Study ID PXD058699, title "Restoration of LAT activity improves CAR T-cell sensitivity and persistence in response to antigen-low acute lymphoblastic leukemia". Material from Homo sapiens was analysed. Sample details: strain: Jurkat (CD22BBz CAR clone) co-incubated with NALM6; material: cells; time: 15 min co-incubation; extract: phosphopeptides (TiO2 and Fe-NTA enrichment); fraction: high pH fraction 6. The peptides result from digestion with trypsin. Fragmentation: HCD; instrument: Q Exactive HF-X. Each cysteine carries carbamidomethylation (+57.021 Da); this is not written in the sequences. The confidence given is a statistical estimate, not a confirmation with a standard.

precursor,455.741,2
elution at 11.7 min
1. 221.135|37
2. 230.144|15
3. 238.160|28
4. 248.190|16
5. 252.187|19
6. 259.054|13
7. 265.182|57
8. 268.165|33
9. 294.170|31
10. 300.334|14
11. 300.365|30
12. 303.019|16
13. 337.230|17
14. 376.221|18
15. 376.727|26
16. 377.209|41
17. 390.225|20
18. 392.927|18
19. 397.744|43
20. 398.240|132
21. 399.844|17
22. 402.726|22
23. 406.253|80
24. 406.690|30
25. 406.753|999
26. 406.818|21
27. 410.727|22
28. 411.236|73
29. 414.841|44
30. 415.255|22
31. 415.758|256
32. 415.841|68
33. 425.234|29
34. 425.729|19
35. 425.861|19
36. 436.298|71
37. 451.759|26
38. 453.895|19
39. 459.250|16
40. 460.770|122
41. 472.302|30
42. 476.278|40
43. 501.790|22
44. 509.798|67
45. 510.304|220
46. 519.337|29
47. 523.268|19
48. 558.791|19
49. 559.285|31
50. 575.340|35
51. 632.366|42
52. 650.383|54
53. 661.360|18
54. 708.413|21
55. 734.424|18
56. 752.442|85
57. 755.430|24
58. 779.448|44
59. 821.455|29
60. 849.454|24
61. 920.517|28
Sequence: R(+6.02)MT(+79.97)VVGR(+6.02) [very high]
Formula: C21[13C]12H64N13O12PS; Calculated mass: 909.4658 Da; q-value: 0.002; Source protein: FAS-associated factor 2 (FAF2, Q96CS3); Location: 242-248; Taxon: Homo sapiens; Measured neutral mass: 909.467 Da
Fragment matches: y2 +GR(+6.02) (238.160); y3 +V (337.230); y4 +V (436.298); b2 +R(+6.02)M (294.170); y2-NH3 (221.135); y5-H3PO4 (519.337); y6-H3PO4 (650.383); b3-H3PO4 (377.209); b4-H3PO4 (476.278); b5-H3PO4 (575.340); b6-H3PO4 (632.366); prec-H3PO4 2+ (406.753)